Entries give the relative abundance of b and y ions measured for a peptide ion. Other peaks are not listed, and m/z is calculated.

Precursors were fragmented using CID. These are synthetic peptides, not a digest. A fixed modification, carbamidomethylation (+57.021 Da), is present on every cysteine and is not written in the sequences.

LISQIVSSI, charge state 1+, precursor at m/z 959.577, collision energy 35
306.166 ... 1 <y3>, 314.207 ... 1 <b3>, 405.234 ... 2 <y4>, 442.266 ... 16 <b4>, 518.318 ... 10 <y5>
555.350 ... 41 <b5>, 646.377 ... 5 <y6>, 654.419 ... 100 <b6>, 733.409 ... 22 <y7>, 741.451 ... 48 <b7>
828.483 ... 69 <b8>, 846.493 ... 27 <y8>

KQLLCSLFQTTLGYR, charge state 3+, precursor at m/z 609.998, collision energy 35
175.119 ... 2 <y1>, 198.106 ... 1 <y3^2>, 242.168 ... 2 <b4^2>, 254.648 ... 1 <y4^2>, 257.161 ... 2 <b2>
305.171 ... 1 <y5^2>, 322.183 ... 1 <b5^2>, 338.182 ... 18 <y2>, 355.695 ... 5 <y6^2>, 365.699 ... 2 <b6^2>
370.245 ... 6 <b3>, 395.204 ... 100 <y3>, 419.725 ... 10 <y7^2>, 422.241 ... 12 <b7^2>, 483.329 ... 17 <b4>
493.259 ... 17 <y8^2>, 495.776 ... 27 <b8^2>, 508.288 ... 56 <y4>, 559.805 ... 39 <b9^2>, 593.317 ... 17 <y10^2>
609.336 ... 3 <y5>, 610.329 ... 2 <b10^2>, 643.360 ... 17 <b5>, 660.853 ... 40 <b11^2>, 673.332 ... 9 <y11^2>
710.383 ... 44 <y6>, 717.395 ... 78 <b12^2>, 729.874 ... 11 <y12^2>, 730.392 ... 11 <b6>, 745.905 ... 18 <b13^2>
786.416 ... 2 <y13^2>, 827.437 ... 13 <b14^2>, 838.442 ... 19 <y7>, 843.476 ... 36 <b7>, 850.445 ... 8 <y14^2>
985.510 ... 9 <y8>, 990.544 ... 17 <b8>, 1098.594 ... 1 <y9>, 1118.603 ... 4 <b9>, 1185.626 ... 1 <y10>
1219.650 ... 1 <b10>

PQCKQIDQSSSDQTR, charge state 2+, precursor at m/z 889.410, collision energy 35
276.167 ... 1 <y2>, 386.149 ... 14 <b3>, 404.225 ... 28 <y3>, 454.707 ... 1 <y8^2>, 512.221 ... 1 <y9^2>
514.244 ... 14 <b4>, 519.252 ... 4 <y4>, 543.256 ... 1 <b9^2>, 586.772 ... 1 <b10^2>, 606.284 ... 10 <y5>
630.288 ... 1 <b11^2>, 642.303 ... 10 <b5>, 687.801 ... 1 <b12^2>, 693.316 ... 16 <y6>, 696.839 ... 3 <y12^2>
755.387 ... 24 <b6>, 776.855 ... 43 <y13^2>, 780.348 ... 35 <y7>, 802.354 ... 1 <b14^2>, 840.884 ... 4 <y14^2>
870.414 ... 100 <b7>, 908.407 ... 94 <y8>, 998.472 ... 12 <b8>, 1023.434 ... 66 <y9>, 1085.504 ... 7 <b9>
1136.518 ... 50 <y10>, 1172.536 ... 4 <b10>, 1259.568 ... 3 <b11>, 1264.576 ... 43 <y11>, 1374.595 ... 34 <b12>
1392.671 ... 20 <y12>, 1502.654 ... 4 <b13>, 1552.702 ... 13 <y13>, 1603.702 ... 4 <b14>, 1680.761 ... 1 <y14>

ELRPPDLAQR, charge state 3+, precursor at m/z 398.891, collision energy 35
152.092 ... 4 <y2^2>, 175.119 ... 6 <y1>, 187.611 ... 17 <y3^2>, 200.121 ... 1 <b3^2>, 243.134 ... 2 <b2>
244.153 ... 60 <y4^2>, 297.174 ... 1 <b5^2>, 301.666 ... 2 <y5^2>, 303.178 ... 100 <y2>, 350.193 ... 3 <y6^2>
374.215 ... 95 <y3>, 398.719 ... 1 <y7^2>, 399.235 ... 1 <b3>, 411.229 ... 3 <b7^2>, 446.748 ... 2 <b8^2>
476.770 ... 10 <y8^2>, 487.299 ... 29 <y4>, 533.312 ... 1 <y9^2>, 593.341 ... 1 <b5>, 602.326 ... 7 <y5>
699.378 ... 2 <y6>, 708.367 ... 1 <b6>, 821.452 ... 1 <b7>